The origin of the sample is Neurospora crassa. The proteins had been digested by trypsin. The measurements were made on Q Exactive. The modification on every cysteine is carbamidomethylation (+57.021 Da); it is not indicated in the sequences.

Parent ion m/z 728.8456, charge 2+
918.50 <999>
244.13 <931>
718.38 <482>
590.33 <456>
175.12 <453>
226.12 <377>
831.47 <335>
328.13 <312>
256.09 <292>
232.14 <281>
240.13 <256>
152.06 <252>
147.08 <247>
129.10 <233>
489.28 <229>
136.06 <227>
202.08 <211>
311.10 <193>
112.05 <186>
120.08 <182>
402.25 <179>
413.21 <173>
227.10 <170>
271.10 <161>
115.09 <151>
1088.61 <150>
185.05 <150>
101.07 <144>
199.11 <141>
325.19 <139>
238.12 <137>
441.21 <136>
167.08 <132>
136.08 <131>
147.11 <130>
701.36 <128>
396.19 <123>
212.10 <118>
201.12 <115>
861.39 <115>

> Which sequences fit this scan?
- SNS[Phospho]GLSLQTSGIGR | high, 98%

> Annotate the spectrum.
m/z 101.07: imm. Q
m/z 175.12: y1
m/z 185.05: b2-NH3
m/z 201.12: internal LS
m/z 202.08: b2
m/z 232.14: y2
m/z 271.10: b3-H3PO4
m/z 328.13: b4-H3PO4
m/z 402.25: y4
m/z 441.21: b5-H3PO4
m/z 489.28: y5
m/z 590.33: y6
m/z 701.36: y7-NH3
m/z 718.38: y7
m/z 831.47: y8
m/z 918.50: y9
m/z 1088.61: y11

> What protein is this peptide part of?
Chromatin modification-related protein (NCU02796, V5IQP9), residues 237 to 250.

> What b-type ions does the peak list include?
b2.

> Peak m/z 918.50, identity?
Ion: y9. m/z: 918.50. Corresponds to the last 9 residues (SLQTSGIGR), charge 1+.